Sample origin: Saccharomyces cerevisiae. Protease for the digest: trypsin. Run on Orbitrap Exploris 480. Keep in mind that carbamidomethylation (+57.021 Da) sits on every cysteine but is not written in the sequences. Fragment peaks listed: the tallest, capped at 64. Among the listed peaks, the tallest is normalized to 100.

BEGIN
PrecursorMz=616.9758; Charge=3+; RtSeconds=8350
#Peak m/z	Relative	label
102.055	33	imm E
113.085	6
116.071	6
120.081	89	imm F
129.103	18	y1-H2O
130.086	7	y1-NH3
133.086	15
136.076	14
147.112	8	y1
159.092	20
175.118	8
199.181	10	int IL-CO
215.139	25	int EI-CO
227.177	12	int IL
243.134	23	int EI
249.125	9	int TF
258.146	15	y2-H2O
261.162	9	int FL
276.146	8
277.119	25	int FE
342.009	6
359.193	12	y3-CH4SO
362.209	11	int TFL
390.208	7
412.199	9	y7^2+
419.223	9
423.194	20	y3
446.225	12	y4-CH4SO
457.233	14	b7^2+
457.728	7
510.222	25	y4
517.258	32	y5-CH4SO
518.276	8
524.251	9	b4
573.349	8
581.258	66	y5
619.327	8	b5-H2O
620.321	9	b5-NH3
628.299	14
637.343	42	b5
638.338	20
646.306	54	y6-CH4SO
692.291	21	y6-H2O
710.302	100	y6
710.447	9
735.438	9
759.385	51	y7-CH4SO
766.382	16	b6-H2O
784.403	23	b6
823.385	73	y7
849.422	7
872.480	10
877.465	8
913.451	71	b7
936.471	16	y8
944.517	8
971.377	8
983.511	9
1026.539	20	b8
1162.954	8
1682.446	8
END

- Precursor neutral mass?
  1847.906 Da, where the mass equals 3 times (m/z − 1.00728).

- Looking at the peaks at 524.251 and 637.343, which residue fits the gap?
  It works out to 113.092, which fits leucine or isoleucine (L/I) (residue mass 113.084).

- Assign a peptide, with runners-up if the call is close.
  M[Oxidation]KTFLFEILEASM[Oxidation]EK
How sure: secure

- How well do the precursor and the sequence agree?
  The mass error is +0.4 ppm, as the calculated m/z is 616.9756.